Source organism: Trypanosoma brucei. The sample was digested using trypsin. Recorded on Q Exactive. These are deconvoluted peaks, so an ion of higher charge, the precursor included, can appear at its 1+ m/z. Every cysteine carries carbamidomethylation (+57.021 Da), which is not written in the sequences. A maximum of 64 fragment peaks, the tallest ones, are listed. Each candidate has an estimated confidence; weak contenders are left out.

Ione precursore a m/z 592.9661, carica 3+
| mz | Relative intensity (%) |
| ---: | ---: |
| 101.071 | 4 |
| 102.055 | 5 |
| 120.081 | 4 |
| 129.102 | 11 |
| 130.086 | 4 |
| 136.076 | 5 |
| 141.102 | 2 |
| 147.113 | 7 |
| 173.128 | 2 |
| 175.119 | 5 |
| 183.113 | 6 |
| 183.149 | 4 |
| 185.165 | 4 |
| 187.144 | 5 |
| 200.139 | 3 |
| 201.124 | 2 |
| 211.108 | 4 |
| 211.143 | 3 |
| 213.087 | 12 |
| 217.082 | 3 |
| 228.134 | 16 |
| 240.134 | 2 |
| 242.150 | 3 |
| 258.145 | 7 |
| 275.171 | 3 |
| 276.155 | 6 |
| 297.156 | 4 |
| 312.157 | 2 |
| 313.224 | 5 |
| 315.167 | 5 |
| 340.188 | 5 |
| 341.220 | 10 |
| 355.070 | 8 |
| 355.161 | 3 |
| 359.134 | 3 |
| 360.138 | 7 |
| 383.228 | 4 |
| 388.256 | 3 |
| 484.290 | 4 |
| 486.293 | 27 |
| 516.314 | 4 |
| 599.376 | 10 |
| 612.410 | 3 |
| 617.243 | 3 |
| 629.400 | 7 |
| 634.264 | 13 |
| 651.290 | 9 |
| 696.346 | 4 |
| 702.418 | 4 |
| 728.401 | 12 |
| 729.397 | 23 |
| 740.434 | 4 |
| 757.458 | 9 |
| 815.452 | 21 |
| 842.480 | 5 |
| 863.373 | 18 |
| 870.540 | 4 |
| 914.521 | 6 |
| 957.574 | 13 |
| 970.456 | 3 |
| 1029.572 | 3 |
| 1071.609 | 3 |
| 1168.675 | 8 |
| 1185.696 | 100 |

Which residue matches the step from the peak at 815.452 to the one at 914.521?
Subtraction gives 99.069, which matches the residue mass of valine (V) (99.068).

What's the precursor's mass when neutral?
M = (m/z − 1.00728) × 3 = 1775.876 Da.

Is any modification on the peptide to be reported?
The answer is no.

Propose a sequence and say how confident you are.
1) KYMNNPDVSELPIEK (confidence 99%)

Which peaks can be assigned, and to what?
- imm. E, 102.055
- y1-H2O, 129.102
- y1-NH3, 130.086
- imm. Y, 136.076
- y1, 147.113
- y2-H2O, 258.145
- y2, 276.155
- PDV internal, 312.157
- ELP internal, 340.188
- y4, 486.293
- y5, 599.376
- b5-NH3, 634.264
- b5, 651.290
- y7, 815.452
- b7, 863.373
- y8, 914.521

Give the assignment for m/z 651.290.
The peak at m/z 651.290 comes from b5, that is, the first 5 residues (KYMNN), charge 1+.

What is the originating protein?
U-box domain-containing protein (Tb03.25B21.20, Q57XK6), residues 59 to 73.

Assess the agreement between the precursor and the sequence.
Error in ppm: 0.0 (calculated m/z 592.9661).

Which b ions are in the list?
b5 and b7.